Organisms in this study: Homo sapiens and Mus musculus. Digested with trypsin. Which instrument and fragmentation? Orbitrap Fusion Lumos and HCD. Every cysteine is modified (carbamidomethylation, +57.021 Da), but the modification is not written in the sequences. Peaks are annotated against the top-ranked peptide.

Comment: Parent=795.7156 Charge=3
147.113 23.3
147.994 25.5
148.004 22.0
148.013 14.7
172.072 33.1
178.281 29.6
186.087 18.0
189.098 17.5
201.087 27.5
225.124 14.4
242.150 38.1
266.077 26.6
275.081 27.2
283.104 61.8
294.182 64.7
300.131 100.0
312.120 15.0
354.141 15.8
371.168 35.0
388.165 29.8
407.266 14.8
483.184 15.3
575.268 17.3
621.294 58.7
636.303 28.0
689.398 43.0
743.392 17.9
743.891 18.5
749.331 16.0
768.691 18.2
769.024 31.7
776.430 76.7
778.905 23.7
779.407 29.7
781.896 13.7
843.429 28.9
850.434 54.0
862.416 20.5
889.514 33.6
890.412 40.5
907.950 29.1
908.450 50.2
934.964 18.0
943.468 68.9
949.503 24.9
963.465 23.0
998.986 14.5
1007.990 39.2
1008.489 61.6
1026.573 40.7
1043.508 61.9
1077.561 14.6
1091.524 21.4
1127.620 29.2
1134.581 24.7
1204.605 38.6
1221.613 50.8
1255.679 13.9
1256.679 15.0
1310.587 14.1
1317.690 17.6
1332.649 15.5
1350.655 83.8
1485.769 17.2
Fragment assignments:
147.113  y1
172.072  b2
186.087  GQ internal
201.087  AE internal
283.104  b3-NH3
294.182  y2
300.131  b3
354.141  b4-NH3
371.168  b4
407.266  y3
483.184  b5-NH3
689.398  y6
743.392  y13²⁺
743.891  y13²⁺ M+1
776.430  y7
778.905  y14²⁺
779.407  y14²⁺ M+1
843.429  y15²⁺
889.514  y8
907.950  y16²⁺
908.450  y16²⁺ M+1
934.964  y17-NH3²⁺
943.468  y17²⁺
998.986  y18-H2O²⁺
1007.990  y18²⁺
1008.489  y18²⁺ M+1
1026.573  y9
1043.508  y19²⁺
1127.620  y10
1255.679  y11
1256.679  y11 M+1
1485.769  y13
ID: NGQAEAEEATEQTHISPNAIFK, probability 99%
Cleavages seen: 17 of 21
Order not fixed by the main ion series: N1-G2, T10-E11, P17-A19